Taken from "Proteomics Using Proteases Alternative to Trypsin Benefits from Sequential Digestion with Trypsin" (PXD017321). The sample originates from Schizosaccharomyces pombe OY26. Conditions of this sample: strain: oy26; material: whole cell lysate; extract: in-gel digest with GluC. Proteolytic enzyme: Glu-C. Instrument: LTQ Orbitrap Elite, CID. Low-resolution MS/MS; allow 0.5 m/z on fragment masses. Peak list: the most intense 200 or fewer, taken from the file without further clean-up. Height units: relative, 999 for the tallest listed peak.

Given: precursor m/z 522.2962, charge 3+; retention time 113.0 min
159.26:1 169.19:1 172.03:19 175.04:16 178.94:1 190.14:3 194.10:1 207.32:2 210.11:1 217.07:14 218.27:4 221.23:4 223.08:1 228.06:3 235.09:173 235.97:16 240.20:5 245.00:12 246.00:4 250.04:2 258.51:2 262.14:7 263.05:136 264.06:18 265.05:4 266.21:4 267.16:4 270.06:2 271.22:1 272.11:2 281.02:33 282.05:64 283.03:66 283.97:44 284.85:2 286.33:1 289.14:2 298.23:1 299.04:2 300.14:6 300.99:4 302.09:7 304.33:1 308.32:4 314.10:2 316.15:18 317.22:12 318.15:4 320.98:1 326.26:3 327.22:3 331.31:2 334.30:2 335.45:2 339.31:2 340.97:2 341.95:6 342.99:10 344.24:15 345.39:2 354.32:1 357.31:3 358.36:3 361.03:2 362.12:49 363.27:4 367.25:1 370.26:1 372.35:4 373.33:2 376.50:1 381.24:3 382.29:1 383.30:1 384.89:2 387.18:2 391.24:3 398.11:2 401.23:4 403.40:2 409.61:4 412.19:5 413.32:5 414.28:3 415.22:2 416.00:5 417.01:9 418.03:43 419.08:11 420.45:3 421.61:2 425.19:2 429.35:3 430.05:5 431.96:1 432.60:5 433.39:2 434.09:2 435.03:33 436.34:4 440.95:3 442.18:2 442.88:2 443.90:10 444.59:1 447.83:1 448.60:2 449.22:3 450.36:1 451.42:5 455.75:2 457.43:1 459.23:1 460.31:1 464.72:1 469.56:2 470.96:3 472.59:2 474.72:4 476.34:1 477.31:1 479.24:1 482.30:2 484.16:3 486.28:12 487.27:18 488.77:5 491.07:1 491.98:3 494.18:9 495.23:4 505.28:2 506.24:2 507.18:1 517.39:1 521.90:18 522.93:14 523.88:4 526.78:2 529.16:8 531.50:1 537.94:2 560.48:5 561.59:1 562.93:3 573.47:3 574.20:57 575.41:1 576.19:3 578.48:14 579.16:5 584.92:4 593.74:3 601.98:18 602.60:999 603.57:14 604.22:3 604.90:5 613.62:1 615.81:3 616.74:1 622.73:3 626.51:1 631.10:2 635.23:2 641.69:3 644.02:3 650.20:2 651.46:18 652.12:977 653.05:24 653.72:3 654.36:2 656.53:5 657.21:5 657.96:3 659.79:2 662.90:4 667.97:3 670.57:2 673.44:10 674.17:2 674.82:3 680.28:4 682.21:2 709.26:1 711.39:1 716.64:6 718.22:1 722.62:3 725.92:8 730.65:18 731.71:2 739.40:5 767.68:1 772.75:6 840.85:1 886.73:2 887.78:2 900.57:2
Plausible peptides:
1) DFVGIFNVLKKGVE: fairly confident
Modified residues: none; Molecular formula: C74H117N17O20; Monoisotopic mass: 1563.8661 Da; Explained intensity: 70%; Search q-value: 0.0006; Protein: Fimbrin (fim1, O59945); Location: 75-88; Species: Schizosaccharomyces pombe; Neutral mass: 1563.867 Da; Stretches of unproven order: D1-F2, I5-L9, K10-E14
Peak labels: 235.09 = a2 | 263.05 = b2 | 281.02 = y5²⁺ | 362.12 = b3 | 363.27 = b3 13C | 574.20 = y10²⁺ | 602.60 = y11²⁺ | 652.12 = y12²⁺